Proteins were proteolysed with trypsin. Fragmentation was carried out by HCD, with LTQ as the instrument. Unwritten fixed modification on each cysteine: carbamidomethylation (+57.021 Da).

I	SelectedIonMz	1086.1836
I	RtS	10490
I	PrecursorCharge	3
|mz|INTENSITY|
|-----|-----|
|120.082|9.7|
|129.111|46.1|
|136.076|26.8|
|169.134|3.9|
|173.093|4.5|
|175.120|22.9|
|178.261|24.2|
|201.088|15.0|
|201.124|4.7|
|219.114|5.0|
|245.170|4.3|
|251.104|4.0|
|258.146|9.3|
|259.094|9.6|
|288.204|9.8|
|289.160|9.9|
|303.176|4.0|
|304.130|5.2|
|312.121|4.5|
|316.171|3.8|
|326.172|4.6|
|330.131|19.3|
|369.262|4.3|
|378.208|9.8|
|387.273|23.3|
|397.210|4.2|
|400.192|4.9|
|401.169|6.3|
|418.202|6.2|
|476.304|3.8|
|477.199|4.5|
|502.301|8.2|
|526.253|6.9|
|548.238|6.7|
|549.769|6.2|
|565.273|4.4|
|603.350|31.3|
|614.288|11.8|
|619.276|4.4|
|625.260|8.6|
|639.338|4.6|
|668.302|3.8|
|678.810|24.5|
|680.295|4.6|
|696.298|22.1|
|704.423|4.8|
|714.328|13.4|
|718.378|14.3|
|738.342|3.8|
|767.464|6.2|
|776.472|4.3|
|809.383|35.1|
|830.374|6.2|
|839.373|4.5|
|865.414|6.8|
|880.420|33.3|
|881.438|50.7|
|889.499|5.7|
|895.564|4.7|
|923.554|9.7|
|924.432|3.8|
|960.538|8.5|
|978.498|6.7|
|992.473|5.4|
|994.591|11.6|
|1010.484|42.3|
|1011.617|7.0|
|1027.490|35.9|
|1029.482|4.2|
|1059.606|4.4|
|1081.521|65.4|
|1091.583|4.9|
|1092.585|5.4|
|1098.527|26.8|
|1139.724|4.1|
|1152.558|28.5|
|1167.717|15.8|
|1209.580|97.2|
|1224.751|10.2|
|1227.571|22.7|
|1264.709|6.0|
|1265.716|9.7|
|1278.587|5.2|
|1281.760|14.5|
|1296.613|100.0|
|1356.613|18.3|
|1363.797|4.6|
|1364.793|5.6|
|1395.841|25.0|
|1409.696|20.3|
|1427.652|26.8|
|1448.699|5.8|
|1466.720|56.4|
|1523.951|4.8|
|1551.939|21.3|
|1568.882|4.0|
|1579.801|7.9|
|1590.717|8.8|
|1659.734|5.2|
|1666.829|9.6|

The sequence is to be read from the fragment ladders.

The precursor ion (m/z 1086.1836, charge 3+) has a neutral mass of 3255.529 Da.

Here is the y series, read from the C-terminus and starting from water plus a proton (19.018):
y1 175.120: +156.102 = R
y2 288.204: +113.084 = L/I
y3 387.273: +99.069 = V
y4 502.301: +115.028 = D
y5 603.350: +101.049 = T
y6 718.378: +115.028 = D
y7 881.438: +163.060 = Y
y8 1010.484: +129.046 = E
y9 1081.521: +71.037 = A
y10 1152.558: +71.037 = A
y11 1209.580: +57.022 = G
y12 1296.613: +87.033 = S
y13 1409.696: +113.083 = L/I
y14 1466.720: +57.024 = G
y15 1579.801: +113.081 = L/I
y16 1666.829: +87.028 = S
Intact peptide (MH+) less the final y ion: 1589.71 = an unread stretch

b series, reading in from the N-terminus, initial value a proton (1.007):
b2 173.093: +172.086 = tentatively A + T, order unknown
b ion 625.260: +452.167 = an unread stretch
b ion 696.298: +71.038 = A
b ion 809.383: +113.085 = L/I
b ion 880.420: +71.037 = A
b ion 1027.490: +147.070 = F
b ion 1098.527: +71.037 = A
b ion 1227.571: +129.044 = E
b ion 1356.613: +129.042 = E
b ion 1427.652: +71.039 = A
b ion 1590.717: +163.065 = Y

Combined: [gap 172.086][gap 452.167]ALAFAEEAYSLGLSGAAEYDTDVLR. These steps give only the mass of each gap. Each L may be isoleucine.

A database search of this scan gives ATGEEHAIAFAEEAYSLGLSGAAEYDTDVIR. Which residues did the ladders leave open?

- AT: calculated 172.085, observed 172.086
- GEEH: calculated 452.166, observed 452.167
Whole peptide: calculated 3255.521 Da, measured 3255.529.

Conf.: firm
Peak labels: 120.08 [imm. F], 136.08 [imm. Y], 173.09 [b2], 175.12 [y1], 201.09 [internal-AE], 201.12 [internal-SL], 219.11 [internal-AF], 251.10 [internal-YS], 258.15 [internal-SLG], 259.09 [internal-EE], 288.20 [y2], 304.13 [b6-H2O++], 312.12 [internal-AEE-H2O], 330.13 [internal-AEE], 369.26 [y3-H2O], 387.27 [y3], 401.17 [internal-AEEA], 477.20 [internal-FAEE], 502.30 [y4], 549.77 [b11++], 603.35 [y5], 614.29 [b12++], 625.26 [b6], 668.30 [a7], 678.81 [b13++], 696.30 [b7], 714.33 [b14++], 718.38 [y6], 809.38 [b8], 830.37 [b16-H2O++], 839.37 [b16++], 880.42 [b9], 881.44 [y7], 924.43 [b18++], 992.47 [y8-H2O], 1010.48 [y8], 1027.49 [b10], 1081.52 [y9], 1098.53 [b11], 1152.56 [y10], 1209.58 [y11], 1227.57 [b12], 1296.61 [y12], 1356.61 [b13], 1409.70 [y13], 1427.65 [b14], 1448.70 [y14-H2O], 1466.72 [y14], 1579.80 [y15], 1590.72 [b15], 1659.73 [b16-H2O], 1666.83 [y16]